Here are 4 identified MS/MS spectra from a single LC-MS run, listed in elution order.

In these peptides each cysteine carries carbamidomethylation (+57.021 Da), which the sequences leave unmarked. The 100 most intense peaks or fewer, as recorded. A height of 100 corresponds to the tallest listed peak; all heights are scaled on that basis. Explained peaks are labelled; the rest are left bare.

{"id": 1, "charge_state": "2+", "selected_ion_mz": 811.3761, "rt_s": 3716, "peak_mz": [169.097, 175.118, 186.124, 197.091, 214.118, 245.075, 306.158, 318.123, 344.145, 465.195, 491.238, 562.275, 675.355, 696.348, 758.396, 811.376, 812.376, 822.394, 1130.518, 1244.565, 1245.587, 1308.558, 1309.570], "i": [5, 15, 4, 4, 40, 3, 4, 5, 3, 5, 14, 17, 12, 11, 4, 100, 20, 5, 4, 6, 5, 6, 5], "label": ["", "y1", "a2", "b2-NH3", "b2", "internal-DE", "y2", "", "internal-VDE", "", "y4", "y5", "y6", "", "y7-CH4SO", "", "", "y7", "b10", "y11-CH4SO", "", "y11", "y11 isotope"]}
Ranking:
1. VNVDENQM(+15.99)IAGQMR isolated at M+1 (prob. 0.99)
Mods: oxidation on M8; Chemical formula: C64H109N21O24S2; Protein match: Thioredoxin (SPO3423, Q5LMY9); Protein positions: 71-84; Protein's organism: Ruegeria pomeroyi

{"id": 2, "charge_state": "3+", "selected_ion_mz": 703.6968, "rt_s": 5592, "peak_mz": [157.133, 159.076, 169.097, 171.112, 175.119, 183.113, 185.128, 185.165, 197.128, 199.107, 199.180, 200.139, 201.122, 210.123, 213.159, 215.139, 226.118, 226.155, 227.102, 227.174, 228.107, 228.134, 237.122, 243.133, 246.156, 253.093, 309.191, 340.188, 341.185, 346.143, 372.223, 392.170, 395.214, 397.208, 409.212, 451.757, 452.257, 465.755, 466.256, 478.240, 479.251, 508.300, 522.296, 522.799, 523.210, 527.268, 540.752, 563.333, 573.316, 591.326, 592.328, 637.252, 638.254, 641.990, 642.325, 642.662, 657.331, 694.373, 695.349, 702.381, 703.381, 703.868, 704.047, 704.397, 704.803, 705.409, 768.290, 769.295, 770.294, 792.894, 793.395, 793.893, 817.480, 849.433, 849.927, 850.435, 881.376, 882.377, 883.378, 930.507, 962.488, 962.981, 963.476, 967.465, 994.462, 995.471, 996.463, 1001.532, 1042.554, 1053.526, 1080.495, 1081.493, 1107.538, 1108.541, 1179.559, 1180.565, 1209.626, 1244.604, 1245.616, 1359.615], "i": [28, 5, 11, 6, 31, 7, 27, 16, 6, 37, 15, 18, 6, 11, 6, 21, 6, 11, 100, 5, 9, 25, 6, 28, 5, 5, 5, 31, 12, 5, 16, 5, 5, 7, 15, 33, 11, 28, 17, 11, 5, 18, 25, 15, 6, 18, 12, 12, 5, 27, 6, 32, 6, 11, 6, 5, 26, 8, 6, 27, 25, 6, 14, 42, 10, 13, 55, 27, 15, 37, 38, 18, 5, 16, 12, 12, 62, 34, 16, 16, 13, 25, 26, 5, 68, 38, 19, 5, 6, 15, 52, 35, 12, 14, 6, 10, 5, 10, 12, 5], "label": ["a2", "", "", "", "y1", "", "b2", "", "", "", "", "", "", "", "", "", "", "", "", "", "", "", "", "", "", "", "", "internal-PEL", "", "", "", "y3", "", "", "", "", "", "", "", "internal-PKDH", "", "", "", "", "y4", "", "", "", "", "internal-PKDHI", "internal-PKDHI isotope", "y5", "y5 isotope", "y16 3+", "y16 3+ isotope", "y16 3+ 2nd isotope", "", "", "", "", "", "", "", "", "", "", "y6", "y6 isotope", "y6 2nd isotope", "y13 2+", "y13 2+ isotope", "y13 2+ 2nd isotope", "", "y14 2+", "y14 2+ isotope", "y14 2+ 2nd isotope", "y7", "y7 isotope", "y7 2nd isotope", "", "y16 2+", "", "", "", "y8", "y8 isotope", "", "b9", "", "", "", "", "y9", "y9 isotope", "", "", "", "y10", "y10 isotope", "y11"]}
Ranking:
1. LAPELPKDHIIIMNMCGR isolated at M+1 (prob. 0.99)
Mods: only the fixed ones; Chemical formula: C91H154N26O25S3; Protein match: Tryptophan synthase beta chain (trpB, Q5LV94); Protein positions: 373-390; Protein's organism: Ruegeria pomeroyi

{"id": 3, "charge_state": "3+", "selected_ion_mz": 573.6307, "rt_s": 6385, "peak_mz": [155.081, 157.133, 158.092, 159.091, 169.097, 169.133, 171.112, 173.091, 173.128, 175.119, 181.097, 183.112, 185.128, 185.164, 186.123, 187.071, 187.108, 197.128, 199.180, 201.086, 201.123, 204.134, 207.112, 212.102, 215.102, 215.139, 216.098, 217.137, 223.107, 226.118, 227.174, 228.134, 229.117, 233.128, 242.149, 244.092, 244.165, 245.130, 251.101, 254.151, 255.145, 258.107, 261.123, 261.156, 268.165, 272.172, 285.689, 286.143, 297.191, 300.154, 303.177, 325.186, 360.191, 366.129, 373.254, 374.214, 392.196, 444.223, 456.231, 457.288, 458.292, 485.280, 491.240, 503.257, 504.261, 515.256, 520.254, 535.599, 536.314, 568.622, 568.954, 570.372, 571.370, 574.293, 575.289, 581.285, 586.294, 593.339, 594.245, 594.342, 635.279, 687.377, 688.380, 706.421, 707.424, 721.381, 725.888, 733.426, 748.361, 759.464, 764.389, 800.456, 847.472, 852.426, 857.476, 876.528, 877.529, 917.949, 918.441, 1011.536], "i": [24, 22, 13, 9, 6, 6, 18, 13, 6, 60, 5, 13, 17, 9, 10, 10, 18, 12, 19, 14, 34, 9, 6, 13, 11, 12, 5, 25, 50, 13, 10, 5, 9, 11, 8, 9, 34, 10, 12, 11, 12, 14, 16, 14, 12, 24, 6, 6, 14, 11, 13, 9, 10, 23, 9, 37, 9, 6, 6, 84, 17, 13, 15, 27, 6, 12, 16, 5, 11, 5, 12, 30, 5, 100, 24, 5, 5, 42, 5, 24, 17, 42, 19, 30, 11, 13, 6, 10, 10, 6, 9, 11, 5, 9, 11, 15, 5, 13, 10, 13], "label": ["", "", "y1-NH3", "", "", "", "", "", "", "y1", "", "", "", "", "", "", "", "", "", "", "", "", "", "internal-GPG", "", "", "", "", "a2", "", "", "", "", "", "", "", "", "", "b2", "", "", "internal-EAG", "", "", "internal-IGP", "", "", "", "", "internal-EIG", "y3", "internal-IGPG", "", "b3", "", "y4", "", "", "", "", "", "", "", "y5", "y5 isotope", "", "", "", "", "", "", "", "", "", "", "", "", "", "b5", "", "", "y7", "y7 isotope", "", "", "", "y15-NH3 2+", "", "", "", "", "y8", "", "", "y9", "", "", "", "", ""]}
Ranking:
1. SYDVEIGPGLIAEAGAR isolated at M+1 (prob. 0.99)
Mods: none; Chemical formula: C75H120N20O26; Protein match: 3-dehydroquinate synthase (aroB, Q5LSX9); Protein positions: 13-29; Protein's organism: Ruegeria pomeroyi

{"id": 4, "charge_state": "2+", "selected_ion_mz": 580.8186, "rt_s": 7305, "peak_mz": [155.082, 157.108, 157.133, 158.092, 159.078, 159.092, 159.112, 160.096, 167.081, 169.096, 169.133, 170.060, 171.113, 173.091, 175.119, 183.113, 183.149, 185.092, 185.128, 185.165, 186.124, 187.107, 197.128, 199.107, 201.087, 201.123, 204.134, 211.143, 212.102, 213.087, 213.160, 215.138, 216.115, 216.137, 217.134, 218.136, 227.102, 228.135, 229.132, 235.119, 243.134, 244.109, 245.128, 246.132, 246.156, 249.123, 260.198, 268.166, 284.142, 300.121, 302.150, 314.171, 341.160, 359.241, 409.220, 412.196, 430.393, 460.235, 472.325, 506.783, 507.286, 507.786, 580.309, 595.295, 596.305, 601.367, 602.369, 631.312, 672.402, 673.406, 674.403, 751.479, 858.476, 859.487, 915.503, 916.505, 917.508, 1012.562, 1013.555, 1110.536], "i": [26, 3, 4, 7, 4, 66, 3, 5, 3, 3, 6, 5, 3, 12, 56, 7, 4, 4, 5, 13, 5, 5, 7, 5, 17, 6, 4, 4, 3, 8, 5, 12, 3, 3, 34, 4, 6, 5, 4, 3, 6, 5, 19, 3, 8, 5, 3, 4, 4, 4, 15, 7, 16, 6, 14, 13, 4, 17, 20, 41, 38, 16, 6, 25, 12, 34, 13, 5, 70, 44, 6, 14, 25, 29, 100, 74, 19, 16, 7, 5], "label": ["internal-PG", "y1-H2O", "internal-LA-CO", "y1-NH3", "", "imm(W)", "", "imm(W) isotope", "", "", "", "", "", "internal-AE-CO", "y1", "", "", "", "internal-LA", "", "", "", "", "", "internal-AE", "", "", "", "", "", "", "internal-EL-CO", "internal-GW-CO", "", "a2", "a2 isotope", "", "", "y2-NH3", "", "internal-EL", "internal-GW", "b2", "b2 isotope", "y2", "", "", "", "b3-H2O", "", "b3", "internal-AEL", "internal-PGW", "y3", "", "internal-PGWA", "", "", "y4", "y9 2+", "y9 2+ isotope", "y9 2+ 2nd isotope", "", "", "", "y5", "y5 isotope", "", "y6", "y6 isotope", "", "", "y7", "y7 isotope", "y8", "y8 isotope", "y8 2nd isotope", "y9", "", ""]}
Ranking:
1. FPGWAELLAR isolated at M+1 (prob. 0.99)
Mods: none; Chemical formula: C56H82N14O13; Protein match: Transcriptional regulator, putative (SPO1022, Q5LUN1); Protein positions: 101-110; Protein's organism: Ruegeria pomeroyi

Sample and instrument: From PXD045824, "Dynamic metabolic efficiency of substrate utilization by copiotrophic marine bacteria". The study covers Alteromonas macleodii and Ruegeria pomeroyi DSS-3. Experimental condition: strain: DSS-3; material: cells; medium: acetate. enzyme=trypsin. Instrument | Orbitrap Fusion.